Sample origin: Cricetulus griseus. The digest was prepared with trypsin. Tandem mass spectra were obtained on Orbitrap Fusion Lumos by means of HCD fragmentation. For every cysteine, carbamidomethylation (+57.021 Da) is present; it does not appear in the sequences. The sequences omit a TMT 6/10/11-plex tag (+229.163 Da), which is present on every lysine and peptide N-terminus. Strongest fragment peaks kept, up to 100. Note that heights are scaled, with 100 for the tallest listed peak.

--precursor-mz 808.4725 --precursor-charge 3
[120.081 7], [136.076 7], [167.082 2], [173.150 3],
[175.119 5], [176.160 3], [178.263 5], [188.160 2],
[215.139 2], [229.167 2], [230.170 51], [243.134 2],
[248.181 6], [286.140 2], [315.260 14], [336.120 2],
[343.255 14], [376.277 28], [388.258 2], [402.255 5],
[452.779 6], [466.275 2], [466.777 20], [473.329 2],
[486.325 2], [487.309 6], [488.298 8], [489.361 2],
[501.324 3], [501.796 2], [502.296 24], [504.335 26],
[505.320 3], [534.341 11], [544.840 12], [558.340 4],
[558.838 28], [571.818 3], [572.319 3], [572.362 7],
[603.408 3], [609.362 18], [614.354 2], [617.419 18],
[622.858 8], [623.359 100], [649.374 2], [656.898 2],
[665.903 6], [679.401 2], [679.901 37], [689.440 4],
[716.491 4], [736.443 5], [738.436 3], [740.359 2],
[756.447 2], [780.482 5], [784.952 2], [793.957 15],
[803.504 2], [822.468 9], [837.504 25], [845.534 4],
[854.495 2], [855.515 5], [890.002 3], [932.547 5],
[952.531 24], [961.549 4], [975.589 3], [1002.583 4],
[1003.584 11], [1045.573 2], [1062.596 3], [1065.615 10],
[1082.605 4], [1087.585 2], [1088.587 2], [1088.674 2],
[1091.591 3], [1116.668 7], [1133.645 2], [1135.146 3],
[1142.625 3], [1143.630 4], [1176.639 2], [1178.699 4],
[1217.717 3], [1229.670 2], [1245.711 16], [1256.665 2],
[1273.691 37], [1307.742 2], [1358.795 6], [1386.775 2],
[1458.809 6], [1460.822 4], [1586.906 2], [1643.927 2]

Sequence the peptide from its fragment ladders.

Precursor (3+) at m/z 808.4725: neutral mass 2422.396 Da.

The y series is read from the C-terminus and starts from water plus a proton (19.018):
y1 376.277: +357.259 = K(+229.16)
y2 504.335: +128.058 = Q
y3 617.419: +113.084 = L/I
y4 780.482: +163.063 = Y
y5 837.504: +57.022 = G
y6 952.531: +115.027 = perhaps D
y7 1065.615: +113.084 = L/I
y8 1178.699: +113.084 = L/I
y9 1307.742: +129.043 = E
From the end of the y ladder to the whole peptide (MH+): 1115.66 = a stretch that the mass alone does not identify

b ladder (N-terminus first), start = proton (1.007):
b ion 803.504: +802.497 = a stretch that the mass alone does not identify
b ion 932.547: +129.043 = E
b ion 1003.584: +71.037 = A
b ion 1116.668: +113.084 = L/I
b ion 1245.711: +129.043 = E
b ion 1358.795: +113.084 = L/I
b ion 1586.906: +228.111 = tentatively D + L/I, or E + V, or M + P, order unknown
b ion 1643.927: +57.021 = G

The steps fix {802.497}EALELL{115.027}GYLQK, where a mass stands for residues that they leave open. I and L are not distinguished.

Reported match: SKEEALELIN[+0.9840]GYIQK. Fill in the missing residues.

[+229.1629]-SK[+229.1629]E weighs 802.495, for the gap of 802.497.
N[+0.9840] weighs 115.027, for the gap of 115.027.
Peptide mass: 2422.393 Da (calculated).

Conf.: very strong, 99%
Explained peaks: 376.28: y1 | 504.34: y2 | 617.42: y3 | 780.48: y4 | 837.50: y5 | 952.53: y6 | 1065.62: y7 | 1178.70: y8 | 1307.74: y9 | 803.50: b3 | 402.26: b3²⁺ | 932.55: b4 | 466.78: b4²⁺ | 1003.58: b5 | 502.30: b5²⁺ | 1116.67: b6 | 558.84: b6²⁺ | 1245.71: b7 | 623.36: b7²⁺ | 1358.80: b8 | 679.90: b8²⁺ | 736.44: b9²⁺ | 1586.91: b10 | 793.96: b10²⁺ | 1643.93: b11 | 822.47: b11²⁺ | 486.33: y2-H2O | 487.31: y2-NH3 | 614.35: b7-H2O²⁺ | 784.95: b10-H2O²⁺ | 975.59: a5 | 1088.67: a6 | 1217.72: a7 | 215.14: int LE-CO | 243.13: int LE | 286.14: int IN[+0.9840]G | 336.12: int N[+0.9840]GY | 136.08: immonium Y | 230.17: tag ion